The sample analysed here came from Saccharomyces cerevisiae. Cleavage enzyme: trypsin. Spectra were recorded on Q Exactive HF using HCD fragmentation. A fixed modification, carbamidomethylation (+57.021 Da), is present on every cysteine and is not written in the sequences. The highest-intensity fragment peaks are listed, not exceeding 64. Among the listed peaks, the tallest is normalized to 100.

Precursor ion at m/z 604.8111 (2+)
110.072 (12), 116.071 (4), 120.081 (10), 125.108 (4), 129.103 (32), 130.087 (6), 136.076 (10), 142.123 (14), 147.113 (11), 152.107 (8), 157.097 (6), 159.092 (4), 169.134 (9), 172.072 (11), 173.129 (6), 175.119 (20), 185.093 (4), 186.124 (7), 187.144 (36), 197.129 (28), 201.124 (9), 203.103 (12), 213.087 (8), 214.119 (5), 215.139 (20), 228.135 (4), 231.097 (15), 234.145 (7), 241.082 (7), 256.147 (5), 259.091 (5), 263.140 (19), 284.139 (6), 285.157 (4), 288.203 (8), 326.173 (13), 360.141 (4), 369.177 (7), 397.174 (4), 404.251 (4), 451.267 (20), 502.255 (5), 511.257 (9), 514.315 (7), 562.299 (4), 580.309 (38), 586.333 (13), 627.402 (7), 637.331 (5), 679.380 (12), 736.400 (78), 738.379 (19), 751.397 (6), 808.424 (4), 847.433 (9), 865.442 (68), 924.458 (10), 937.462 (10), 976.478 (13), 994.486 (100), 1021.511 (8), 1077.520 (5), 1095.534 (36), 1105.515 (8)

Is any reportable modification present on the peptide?
No.

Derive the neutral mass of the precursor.
Applying (m/z − 1.00728) × 2 yields 1207.608 Da.

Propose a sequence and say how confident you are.
LTEEGVEYLR
Match confidence: 99%

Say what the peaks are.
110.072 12 unassigned
116.071 4 unassigned
120.081 10 unassigned
125.108 4 unassigned
129.103 32 internal GV-CO
130.087 6 unassigned
136.076 10 Y immonium
142.123 14 unassigned
147.113 11 unassigned
152.107 8 unassigned
157.097 6 internal GV
159.092 4 unassigned
169.134 9 unassigned
172.072 11 unassigned
173.129 6 unassigned
175.119 20 y1
185.093 4 unassigned
186.124 7 unassigned
187.144 36 a2
197.129 28 b2-H2O
201.124 9 unassigned
203.103 12 internal TE-CO
213.087 8 internal TE-H2O
214.119 5 unassigned
215.139 20 b2
228.135 4 unassigned
231.097 15 internal TE
234.145 7 unassigned
241.082 7 internal EE-H2O
256.147 5 unassigned
259.091 5 internal EE
263.140 19 unassigned
284.139 6 unassigned
285.157 4 unassigned
288.203 8 y2
326.173 13 b3-H2O
360.141 4 internal TEE
369.177 7 unassigned
397.174 4 unassigned
404.251 4 unassigned
451.267 20 y3
502.255 5 unassigned
511.257 9 unassigned
514.315 7 unassigned
562.299 4 y4-H2O
580.309 38 y4
586.333 13 unassigned
627.402 7 unassigned
637.331 5 unassigned
679.380 12 y5
736.400 78 y6
738.379 19 unassigned
751.397 6 unassigned
808.424 4 unassigned
847.433 9 y7-H2O
865.442 68 y7
924.458 10 unassigned
937.462 10 unassigned
976.478 13 y8-H2O
994.486 100 y8
1021.511 8 unassigned
1077.520 5 y9-H2O
1095.534 36 y9
1105.515 8 unassigned